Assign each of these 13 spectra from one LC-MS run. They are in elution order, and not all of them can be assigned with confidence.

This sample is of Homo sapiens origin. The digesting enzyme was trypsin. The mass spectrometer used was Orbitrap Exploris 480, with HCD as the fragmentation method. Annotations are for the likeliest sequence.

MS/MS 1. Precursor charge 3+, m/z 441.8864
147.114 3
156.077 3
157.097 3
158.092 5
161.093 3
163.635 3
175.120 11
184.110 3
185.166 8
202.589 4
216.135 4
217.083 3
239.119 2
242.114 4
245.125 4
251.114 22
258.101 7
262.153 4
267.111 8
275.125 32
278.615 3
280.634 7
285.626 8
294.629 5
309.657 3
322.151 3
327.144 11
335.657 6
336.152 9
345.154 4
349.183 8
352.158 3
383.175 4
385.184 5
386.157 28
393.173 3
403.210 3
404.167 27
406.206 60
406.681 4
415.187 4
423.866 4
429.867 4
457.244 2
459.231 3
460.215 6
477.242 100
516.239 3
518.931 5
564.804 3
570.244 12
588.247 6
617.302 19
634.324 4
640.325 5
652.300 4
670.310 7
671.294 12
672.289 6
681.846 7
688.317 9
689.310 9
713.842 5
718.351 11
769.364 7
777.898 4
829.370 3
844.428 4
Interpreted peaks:
- y1, 175.12
- y2, 262.15
- y3, 349.18
- y4, 406.21
- y5, 477.24
- b2, 275.13
- b3, 404.17
- b3 2+, 202.59
- b4 2+, 251.11
- b5, 588.25
- b5 2+, 294.63
- b6, 689.31
- b6 2+, 345.15
- y1-NH3, 158.09
- y2-NH3, 245.13
- y5-H2O, 459.23
- y5-NH3, 460.22
- b3-H2O, 386.16
- b5-H2O, 570.24
- b5-H2O 2+, 285.63
- b6-H2O, 671.29
- b6-H2O 2+, 336.15
- int(HE), 267.11
Proposed sequence: HHEPSTRAGSSR at M+2
Match probability: 99%
Modifications: none | Calculated monoisotopic mass: 1320.6283 Da | Explained intensity: 64%

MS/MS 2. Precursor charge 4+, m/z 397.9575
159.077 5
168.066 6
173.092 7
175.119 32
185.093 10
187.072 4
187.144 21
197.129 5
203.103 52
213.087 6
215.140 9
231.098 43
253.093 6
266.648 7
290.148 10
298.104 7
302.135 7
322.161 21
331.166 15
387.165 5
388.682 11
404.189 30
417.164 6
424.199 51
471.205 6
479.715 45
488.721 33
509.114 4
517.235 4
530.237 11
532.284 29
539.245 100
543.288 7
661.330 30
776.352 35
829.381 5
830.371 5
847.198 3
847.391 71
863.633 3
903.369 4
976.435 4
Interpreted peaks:
- y1, 175.12
- y2, 290.15
- y3, 404.19
- y4, 532.28
- y4 2+, 266.65
- y5, 661.33
- y5 2+, 331.17
- y6, 776.35
- y6 2+, 388.68
- y7, 847.39
- y7 2+, 424.20
- y8, 976.44
- y8 2+, 488.72
- y9 2+, 539.25
- y3-NH3, 387.17
- y5-H2O 2+, 322.16
- y7-H2O, 829.38
- y7-NH3, 830.37
- y8-H2O 2+, 479.72
- y9-H2O 2+, 530.24
- int(AD-CO), 159.08
- int(AD), 187.07
- int(IT-CO), 187.14
- int(IT-H2O), 197.13
- int(TE-CO), 203.10
- int(TE-H2O), 213.09
- int(IT), 215.14
- int(TE), 231.10
- int(TEA), 302.14
- int(TEAD), 417.16
Proposed sequence: LGARITEADEKNDR at M+1
Match probability: 99%
Modifications: none | Calculated monoisotopic mass: 1586.8012 Da | Explained intensity: 91%

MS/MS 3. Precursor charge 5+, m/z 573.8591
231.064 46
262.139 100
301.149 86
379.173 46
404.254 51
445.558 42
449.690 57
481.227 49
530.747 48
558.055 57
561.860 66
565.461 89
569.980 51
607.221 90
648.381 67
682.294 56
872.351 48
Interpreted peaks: -
Proposed sequence: no peptide assigned

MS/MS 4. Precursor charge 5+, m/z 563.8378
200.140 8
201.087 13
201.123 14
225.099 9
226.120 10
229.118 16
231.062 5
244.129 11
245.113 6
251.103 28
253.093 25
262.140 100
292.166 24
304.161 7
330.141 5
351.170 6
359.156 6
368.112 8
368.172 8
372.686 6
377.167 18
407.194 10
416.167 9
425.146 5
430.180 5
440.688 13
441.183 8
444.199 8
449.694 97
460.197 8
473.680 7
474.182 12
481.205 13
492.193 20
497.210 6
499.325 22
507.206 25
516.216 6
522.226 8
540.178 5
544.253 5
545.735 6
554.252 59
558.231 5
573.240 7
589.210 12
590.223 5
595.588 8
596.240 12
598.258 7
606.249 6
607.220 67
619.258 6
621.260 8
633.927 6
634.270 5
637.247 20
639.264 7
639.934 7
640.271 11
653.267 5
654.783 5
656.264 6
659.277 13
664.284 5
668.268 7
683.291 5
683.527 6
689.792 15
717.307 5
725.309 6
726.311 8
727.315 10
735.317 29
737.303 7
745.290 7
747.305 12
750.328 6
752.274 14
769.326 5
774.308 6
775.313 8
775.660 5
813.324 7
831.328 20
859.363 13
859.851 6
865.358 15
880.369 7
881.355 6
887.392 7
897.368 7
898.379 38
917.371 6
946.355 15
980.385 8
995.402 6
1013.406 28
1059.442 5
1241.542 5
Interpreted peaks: -
Proposed sequence: not identified

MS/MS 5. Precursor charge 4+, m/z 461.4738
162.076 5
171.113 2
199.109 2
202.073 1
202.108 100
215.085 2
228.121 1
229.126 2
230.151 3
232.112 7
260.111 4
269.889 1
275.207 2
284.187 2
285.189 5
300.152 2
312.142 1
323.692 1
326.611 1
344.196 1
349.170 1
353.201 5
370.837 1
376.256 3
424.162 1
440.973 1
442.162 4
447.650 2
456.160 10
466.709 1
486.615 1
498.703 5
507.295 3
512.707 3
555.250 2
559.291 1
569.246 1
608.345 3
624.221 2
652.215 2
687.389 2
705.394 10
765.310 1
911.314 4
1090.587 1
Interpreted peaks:
- y2, 275.21
- y3, 376.26
- y4, 507.30
- y5, 608.35
- y6, 705.39
- y6 2+, 353.20
- b2, 260.11
- b7, 911.31
- b7 2+, 456.16
- b8 2+, 512.71
- b9 2+, 569.25
- y6-H2O, 687.39
- y6-H2O 2+, 344.20
- a2, 232.11
- int(PTMTK), 559.29
Proposed sequence: C[+57.0215]VDDHM[+15.9949]HLIPTMTKK at M+1
Match probability: 98%
Modifications: carbamidomethylation on C1 and oxidation on M6 | Calculated monoisotopic mass: 1840.8634 Da | Explained intensity: 28%

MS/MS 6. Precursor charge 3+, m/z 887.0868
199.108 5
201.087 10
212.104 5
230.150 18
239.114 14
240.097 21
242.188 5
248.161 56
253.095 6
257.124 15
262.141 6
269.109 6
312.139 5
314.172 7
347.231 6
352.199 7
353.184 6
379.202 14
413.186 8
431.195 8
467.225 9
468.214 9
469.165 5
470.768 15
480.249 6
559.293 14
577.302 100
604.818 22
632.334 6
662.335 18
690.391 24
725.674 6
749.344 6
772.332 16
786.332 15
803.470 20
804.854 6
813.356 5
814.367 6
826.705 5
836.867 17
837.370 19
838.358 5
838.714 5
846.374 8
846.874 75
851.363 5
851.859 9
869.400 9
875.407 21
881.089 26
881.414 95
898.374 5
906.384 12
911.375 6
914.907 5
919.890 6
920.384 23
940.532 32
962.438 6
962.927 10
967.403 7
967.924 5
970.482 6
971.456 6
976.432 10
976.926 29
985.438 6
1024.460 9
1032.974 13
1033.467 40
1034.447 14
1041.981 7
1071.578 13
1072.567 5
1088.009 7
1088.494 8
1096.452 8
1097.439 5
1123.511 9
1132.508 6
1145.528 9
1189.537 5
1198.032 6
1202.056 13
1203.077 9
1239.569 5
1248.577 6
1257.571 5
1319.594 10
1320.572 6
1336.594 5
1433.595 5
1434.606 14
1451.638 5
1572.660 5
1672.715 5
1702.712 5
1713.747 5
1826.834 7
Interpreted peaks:
- y2, 248.16
- y3, 379.20
- y4, 480.25
- y5, 577.30
- y6, 690.39
- y7, 803.47
- y8, 940.53
- y8 2+, 470.77
- y19 2+, 1088.01
- y20 2+, 1145.53
- y21 2+, 1202.06
- b2, 257.12
- b8, 875.41
- b12, 1320.57
- b14, 1572.66
- b17 2+, 985.44
- b18 2+, 1041.98
- y2-H2O, 230.15
- y5-H2O, 559.29
- y22-NH3 2+, 1257.57
- b2-H2O, 239.11
- b2-NH3, 240.10
- b3-H2O, 352.20
- b3-NH3, 353.18
- b4-H2O, 467.23
- b4-NH3, 468.21
- b10-H2O, 1088.49
- b15-NH3, 1702.71
- b15-H2O 2+, 851.36
- b15-NH3 2+, 851.86
- b16-H2O 2+, 919.89
- b16-NH3 2+, 920.38
- b17-H2O 2+, 976.43
- b17-NH3 2+, 976.93
- b18-H2O 2+, 1032.97
- b18-NH3 2+, 1033.47
- b20-NH3 2+, 1132.51
- b21-NH3 2+, 1198.03
- b22-NH3 2+, 1248.58
- precursor-H2O 3+, 881.09
- precursor-NH3 3+, 881.41
- int(PT), 199.11
- int(DH), 253.10
- int(PTMT), 431.20
Proposed sequence: QQLDSCVTKCVDDHM[+15.9949]HLIPTMTK
Match probability: 90%
Other contenders: QQLDSCVTKCVDDH[+15.9949]MHLIPTMTK [10%]
Modifications: oxidation on M15 | Calculated monoisotopic mass: 2658.2274 Da | Precursor error: +4.2 ppm | Explained intensity: 60%

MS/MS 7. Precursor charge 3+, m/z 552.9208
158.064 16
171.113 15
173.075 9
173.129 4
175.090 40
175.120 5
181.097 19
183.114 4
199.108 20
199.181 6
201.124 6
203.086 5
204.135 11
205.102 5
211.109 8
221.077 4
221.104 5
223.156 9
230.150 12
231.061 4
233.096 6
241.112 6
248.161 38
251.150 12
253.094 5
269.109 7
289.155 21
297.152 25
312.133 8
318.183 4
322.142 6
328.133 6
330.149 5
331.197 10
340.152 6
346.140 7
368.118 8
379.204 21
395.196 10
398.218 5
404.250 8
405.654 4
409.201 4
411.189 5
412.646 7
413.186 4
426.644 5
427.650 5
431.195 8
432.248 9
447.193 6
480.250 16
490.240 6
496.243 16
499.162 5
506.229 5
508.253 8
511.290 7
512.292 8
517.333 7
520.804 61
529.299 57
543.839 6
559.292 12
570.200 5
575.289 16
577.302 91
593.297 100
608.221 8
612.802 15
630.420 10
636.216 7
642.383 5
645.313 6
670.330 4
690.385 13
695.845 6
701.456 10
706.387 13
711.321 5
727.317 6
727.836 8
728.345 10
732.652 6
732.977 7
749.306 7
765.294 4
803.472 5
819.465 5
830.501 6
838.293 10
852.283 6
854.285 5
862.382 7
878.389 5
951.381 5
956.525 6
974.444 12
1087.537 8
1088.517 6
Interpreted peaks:
- y2, 248.16
- y3, 395.20
- y4, 496.24
- y5, 593.30
- y5 2+, 297.15
- y6, 706.39
- y7, 819.47
- y8, 956.53
- y11 2+, 670.33
- y12 2+, 727.84
- b2, 203.09
- b5, 570.20
- b7, 838.29
- b8, 951.38
- y2-H2O, 230.15
- y3-CH4SO, 331.20
- y4-CH4SO, 432.25
- y5-CH4SO, 529.30
- y5-H2O, 575.29
- y6-CH4SO, 642.38
- y12-CH4SO 2+, 695.85
- a2, 175.09
- int(DDH), 368.12
- int(PTM[+15.9949]T), 447.19
- int(DDHM), 499.16
Proposed sequence: CVDDHMHLIPTM[+15.9949]TK
Match probability: 55%
Other contenders: CVDDHM[+15.9949]HLIPTMTK [40%]

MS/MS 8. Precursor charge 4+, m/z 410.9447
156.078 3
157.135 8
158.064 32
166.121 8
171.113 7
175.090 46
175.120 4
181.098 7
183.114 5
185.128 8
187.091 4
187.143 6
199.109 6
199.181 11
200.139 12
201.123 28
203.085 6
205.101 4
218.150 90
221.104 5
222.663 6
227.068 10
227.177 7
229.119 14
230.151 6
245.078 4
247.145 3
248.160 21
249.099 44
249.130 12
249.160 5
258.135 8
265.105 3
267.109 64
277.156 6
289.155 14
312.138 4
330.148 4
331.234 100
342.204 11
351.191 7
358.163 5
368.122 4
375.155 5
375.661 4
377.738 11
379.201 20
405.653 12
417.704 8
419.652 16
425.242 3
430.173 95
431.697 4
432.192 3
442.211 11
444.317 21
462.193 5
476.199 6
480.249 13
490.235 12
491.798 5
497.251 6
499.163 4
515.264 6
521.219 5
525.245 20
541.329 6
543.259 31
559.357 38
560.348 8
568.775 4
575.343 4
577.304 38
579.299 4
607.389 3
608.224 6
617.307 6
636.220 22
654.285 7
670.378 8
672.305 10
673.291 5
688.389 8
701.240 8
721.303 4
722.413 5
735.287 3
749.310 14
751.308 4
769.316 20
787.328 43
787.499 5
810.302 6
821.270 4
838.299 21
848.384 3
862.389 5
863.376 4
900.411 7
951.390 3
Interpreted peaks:
- y2, 248.16
- y3, 379.20
- y4, 480.25
- y5, 577.30
- y5 2+, 289.16
- b2, 203.09
- b6, 701.24
- b7, 838.30
- b7 2+, 419.65
- b8, 951.39
- b8 2+, 476.20
- y2-H2O, 230.15
- y3-H2O 2+, 181.10
- a2, 175.09
- a7, 810.30
Proposed sequence: CVDDHMHLIPTMTK
Match probability: 99%
Modifications: none | Calculated monoisotopic mass: 1639.7521 Da | Precursor error: -1.4 ppm | Explained intensity: 18%

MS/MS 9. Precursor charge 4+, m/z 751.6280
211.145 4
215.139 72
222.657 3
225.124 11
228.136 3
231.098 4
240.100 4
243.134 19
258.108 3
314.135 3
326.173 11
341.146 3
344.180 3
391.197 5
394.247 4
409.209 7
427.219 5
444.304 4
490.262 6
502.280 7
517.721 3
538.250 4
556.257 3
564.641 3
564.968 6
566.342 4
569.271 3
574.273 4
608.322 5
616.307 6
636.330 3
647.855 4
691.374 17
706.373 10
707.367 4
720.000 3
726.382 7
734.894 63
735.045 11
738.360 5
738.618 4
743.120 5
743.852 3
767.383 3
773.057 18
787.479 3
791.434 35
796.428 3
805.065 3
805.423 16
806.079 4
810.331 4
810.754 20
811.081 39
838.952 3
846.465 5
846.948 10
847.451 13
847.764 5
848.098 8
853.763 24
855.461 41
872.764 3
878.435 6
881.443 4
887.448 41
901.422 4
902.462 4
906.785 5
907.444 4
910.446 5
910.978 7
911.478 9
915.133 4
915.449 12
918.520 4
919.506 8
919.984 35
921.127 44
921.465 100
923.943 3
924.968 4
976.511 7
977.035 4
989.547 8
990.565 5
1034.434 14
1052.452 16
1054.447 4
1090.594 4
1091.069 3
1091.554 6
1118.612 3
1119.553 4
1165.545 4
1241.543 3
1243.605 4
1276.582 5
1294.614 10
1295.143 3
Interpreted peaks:
- y3, 444.30
- y3 2+, 222.66
- y6, 787.48
- y6 2+, 394.25
- y8 2+, 502.28
- y10 2+, 647.86
- y11 2+, 691.37
- y12 2+, 734.89
- y12 3+, 490.26
- y13 2+, 791.43
- y14 2+, 855.46
- y15 2+, 919.98
- y16 2+, 976.51
- y19 3+, 773.06
- y20 3+, 810.75
- y21 3+, 853.76
- y22 3+, 887.45
- y23 3+, 921.13
- b2, 243.13
- b3, 344.18
- b5, 574.27
- b9, 1052.45
- b10, 1165.55
- y12-NH3 2+, 726.38
- y14-H2O 2+, 846.47
- y14-NH3 2+, 846.95
- y15-H2O 2+, 910.98
- y15-NH3 2+, 911.48
- b2-H2O, 225.12
- b3-H2O, 326.17
- b4-H2O, 427.22
- b5-H2O, 556.26
- b9-H2O, 1034.43
- b11-H2O, 1276.58
- a2, 215.14
- int(NI), 228.14
- int(TE), 231.10
- int(EQ-H2O), 240.10
- int(EQ), 258.11
- y20 3+ 13C, 811.08
- y14-NH3 2+ 13C, 847.45
- y23 3+ 13C, 921.47
Proposed sequence: ELTTEIDNNIEQISSYKSEITELRR + a sodium ion in place of a proton (+21.982 Da) (site open)
Match probability: 90%

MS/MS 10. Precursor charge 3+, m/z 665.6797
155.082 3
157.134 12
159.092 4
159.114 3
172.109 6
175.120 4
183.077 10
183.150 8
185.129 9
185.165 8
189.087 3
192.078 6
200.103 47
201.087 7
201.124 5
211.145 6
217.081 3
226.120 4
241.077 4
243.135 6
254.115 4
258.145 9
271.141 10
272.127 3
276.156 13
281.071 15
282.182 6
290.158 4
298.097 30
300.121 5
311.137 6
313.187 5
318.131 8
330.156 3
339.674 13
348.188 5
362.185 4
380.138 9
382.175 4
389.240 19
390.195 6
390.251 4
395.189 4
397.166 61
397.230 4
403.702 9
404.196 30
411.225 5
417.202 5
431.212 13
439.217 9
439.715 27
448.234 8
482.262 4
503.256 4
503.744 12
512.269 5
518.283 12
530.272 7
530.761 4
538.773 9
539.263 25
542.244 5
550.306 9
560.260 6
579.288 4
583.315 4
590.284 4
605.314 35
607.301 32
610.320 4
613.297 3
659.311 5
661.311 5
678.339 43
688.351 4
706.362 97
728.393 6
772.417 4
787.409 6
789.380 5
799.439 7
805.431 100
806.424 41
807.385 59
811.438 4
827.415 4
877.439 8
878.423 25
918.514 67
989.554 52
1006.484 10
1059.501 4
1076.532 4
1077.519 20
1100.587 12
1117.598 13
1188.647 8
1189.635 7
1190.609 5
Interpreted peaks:
- y2, 276.16
- y3, 389.24
- y4, 518.28
- y5, 605.31
- y6, 706.36
- y7, 805.43
- y8, 918.51
- y9, 989.55
- y11, 1188.65
- b2, 298.10
- b3, 397.17
- b5, 607.30
- b6, 678.34
- b6 2+, 339.67
- b7, 807.39
- b7 2+, 404.20
- b8, 878.42
- b8 2+, 439.72
- b9, 1006.48
- b9 2+, 503.74
- b10, 1077.52
- b10 2+, 539.26
- b11, 1190.61
- y2-H2O, 258.15
- y6-H2O, 688.35
- y10-NH3, 1100.59
- y10-H2O 2+, 550.31
- b7-H2O, 789.38
- b7-H2O 2+, 395.19
- b10-H2O, 1059.50
- int(LA-CO), 157.13
- int(AQ-CO), 172.11
- int(PL-CO), 183.15
- int(LA), 185.13
- int(TS), 189.09
- int(AQ), 200.10
- int(AQ[+0.9840]), 201.09
- int(VT), 201.12
- int(PL), 211.15
- int(SE), 217.08
- int(EL), 243.14
- int(AQA), 271.14
- int(PLA), 282.18
- int(TSE-H2O), 300.12
- int(QAL), 313.19
- int(TSE), 318.13
- int(PLAQ[+0.9840]), 411.23
- int(VTSE), 417.20
- int(TSEL), 431.21
- int(PLAQ[+0.9840]A), 482.26
- int(PLAQ[+0.9840]AQ), 610.32
Proposed sequence: C[+57.0215]HVPLAQ[+0.9840]AQALVTSELEK
Match probability: 99%
Modifications: carbamidomethylation on C1 and deamidation on Q7 | Calculated monoisotopic mass: 1994.0143 Da | Precursor error: +1.5 ppm | Explained intensity: 77%

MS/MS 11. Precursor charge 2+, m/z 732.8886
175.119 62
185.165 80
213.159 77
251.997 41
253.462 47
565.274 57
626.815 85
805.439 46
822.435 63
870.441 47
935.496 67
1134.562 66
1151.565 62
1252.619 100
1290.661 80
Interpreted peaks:
- y1, 175.12
- y4, 565.27
- y7, 935.50
- y9, 1151.57
- y10, 1252.62
- y10 2+, 626.82
- b2, 213.16
- b11, 1290.66
- a2, 185.17
Proposed sequence: LVTSELEKFQDR
Match probability: 90%
Modifications: none | Calculated monoisotopic mass: 1463.7620 Da | Precursor error: +0.4 ppm | Explained intensity: 68%

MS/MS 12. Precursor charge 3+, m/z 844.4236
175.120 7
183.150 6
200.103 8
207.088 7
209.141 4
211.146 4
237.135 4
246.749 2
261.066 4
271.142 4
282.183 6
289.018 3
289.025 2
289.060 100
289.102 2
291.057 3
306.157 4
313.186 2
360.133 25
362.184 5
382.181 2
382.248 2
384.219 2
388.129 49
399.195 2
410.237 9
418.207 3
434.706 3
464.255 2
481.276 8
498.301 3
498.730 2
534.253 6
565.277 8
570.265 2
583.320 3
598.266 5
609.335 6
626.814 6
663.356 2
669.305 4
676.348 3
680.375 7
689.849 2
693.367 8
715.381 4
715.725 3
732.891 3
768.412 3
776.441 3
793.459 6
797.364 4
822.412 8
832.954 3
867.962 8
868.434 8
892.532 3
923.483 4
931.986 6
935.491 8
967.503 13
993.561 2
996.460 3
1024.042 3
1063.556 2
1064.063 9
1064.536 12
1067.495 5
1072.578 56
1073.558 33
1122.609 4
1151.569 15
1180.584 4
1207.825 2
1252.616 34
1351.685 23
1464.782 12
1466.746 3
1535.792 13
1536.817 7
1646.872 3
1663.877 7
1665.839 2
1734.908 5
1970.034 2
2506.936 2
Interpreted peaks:
- y1, 175.12
- y3, 418.21
- y4, 565.28
- y5, 693.37
- y6, 822.41
- y7, 935.49
- y8, 1064.54
- y9, 1151.57
- y10, 1252.62
- y10 2+, 626.81
- y11, 1351.69
- y11 2+, 676.35
- y12, 1464.78
- y12 2+, 732.89
- y13, 1535.79
- y13 2+, 768.41
- y14, 1663.88
- y15, 1734.91
- y15 2+, 867.96
- y16 2+, 931.99
- y17 2+, 967.50
- y18 2+, 1024.04
- y19 2+, 1072.58
- y19 3+, 715.38
- b2, 289.06
- b3, 388.13
- b5, 598.27
- b6, 669.31
- b7, 797.36
- b8 2+, 434.71
- b9, 996.46
- b9 2+, 498.73
- b10, 1067.50
- b10 2+, 534.25
- b11, 1180.58
- y16-NH3 2+, 923.48
- y19-H2O 2+, 1063.56
- y19-NH3 2+, 1064.06
- a2, 261.07
- a3, 360.13
- int(PL-CO), 183.15
- int(AQ), 200.10
- int(HV-CO), 209.14
- int(PL), 211.15
- int(HV), 237.14
- int(AQA), 271.14
- int(PLA), 282.18
- int(LAQ), 313.19
- int(PLAQA), 481.28
- int(PLAQAQ), 609.34
Proposed sequence: C[+47.9847]HVPLAQAQALVTSELEKFQDR
Match probability: 85%
Modifications: trioxidation on C1 | Calculated monoisotopic mass: 2530.2486 Da | Precursor error: +0.2 ppm | Explained intensity: 78%

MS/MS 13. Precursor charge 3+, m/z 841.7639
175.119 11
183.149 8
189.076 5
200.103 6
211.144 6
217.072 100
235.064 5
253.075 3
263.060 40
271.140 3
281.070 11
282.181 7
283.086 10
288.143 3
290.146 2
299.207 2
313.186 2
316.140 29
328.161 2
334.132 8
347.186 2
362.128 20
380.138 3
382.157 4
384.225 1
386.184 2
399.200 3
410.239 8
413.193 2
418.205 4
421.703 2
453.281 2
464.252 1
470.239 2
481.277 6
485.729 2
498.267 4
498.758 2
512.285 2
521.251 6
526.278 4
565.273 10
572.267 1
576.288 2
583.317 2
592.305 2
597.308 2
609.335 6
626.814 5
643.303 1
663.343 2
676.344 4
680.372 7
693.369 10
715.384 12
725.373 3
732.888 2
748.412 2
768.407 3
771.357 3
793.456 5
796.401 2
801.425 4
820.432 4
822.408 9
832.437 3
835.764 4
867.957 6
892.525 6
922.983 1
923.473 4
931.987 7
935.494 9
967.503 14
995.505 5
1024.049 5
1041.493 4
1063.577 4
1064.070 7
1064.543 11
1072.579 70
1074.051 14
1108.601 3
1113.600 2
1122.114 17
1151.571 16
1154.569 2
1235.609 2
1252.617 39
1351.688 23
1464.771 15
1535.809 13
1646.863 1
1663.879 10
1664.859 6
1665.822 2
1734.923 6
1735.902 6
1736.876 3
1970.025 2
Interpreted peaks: -
Proposed sequence: no reliable match